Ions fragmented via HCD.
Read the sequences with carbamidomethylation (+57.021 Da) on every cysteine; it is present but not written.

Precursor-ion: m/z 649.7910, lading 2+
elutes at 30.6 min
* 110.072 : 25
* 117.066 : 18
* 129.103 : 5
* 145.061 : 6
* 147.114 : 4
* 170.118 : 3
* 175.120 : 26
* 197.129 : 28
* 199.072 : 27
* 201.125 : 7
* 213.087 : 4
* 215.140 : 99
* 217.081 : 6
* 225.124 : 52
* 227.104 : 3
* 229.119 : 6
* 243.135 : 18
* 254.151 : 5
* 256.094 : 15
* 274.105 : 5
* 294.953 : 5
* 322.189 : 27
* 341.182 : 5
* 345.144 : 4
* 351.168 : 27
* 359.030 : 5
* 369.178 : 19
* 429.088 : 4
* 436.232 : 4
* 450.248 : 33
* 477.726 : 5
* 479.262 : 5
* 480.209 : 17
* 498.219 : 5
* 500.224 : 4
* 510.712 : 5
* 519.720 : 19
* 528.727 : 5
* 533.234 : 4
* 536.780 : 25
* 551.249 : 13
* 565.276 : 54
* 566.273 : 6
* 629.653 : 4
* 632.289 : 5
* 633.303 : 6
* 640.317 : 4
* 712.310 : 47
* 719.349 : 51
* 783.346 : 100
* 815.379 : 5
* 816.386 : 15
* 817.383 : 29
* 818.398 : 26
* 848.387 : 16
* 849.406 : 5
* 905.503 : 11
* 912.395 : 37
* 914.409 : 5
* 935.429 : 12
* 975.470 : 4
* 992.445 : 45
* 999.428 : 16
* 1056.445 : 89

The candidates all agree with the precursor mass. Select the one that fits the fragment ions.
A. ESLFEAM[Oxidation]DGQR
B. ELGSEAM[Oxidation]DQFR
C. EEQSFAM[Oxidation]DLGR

ELGSEAM[Oxidation]DQFR, candidate B.

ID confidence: secure
Peak labels:
GS-CO internal	117.066
GS internal	145.061
y1	175.120
SE-H2O internal	199.072
a2	215.140
SE internal	217.081
b2-H2O	225.124
b2	243.135
GSE-H2O internal	256.094
GSE internal	274.105
y2	322.189
GSEA internal	345.144
b4-H2O	369.178
y3	450.248
b5-H2O	498.219
y9-H2O^2+	519.720
y9^2+	528.727
y4	565.276
y5	712.310
y6-CH4SO	719.349
y6	783.346
y7	912.395
y8-CH4SO	935.429
y9-CH4SO	992.445
y8	999.428
y9	1056.445